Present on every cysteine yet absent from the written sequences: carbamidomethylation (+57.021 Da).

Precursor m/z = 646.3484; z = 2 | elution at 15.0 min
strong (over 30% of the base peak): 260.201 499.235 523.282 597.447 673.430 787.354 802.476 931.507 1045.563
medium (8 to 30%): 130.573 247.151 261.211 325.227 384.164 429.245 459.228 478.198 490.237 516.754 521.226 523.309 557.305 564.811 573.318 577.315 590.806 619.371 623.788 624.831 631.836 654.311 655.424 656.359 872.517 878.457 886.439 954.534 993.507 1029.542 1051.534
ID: FVNEEGKLDLK [0.99]
Calculated monoisotopic mass: 1290.6820 Da
Intensity explained: 44%
Backbone bonds with an ion: 5 of 10
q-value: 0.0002
Species: Plasmodium berghei
Measured neutral mass: 1290.682 Da
Order not fixed by the main ion series: F1-V2, G6-D9, L10-K11
Interpreted peaks: y2 +LK at 260.201 | y6 at 673.430 | y7 +E at 802.476 | y8 +E at 931.507 | y9 +N at 1045.563 | y9^2+ at 523.282 | b2 +FV at 247.151 | b4 +NE at 490.237 | b9^2+ at 516.754 | y6-H2O at 655.424 | b7-NH3 at 787.354

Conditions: The protein sample was treated with trypsin for digestion. Instrument: timsTOF Pro.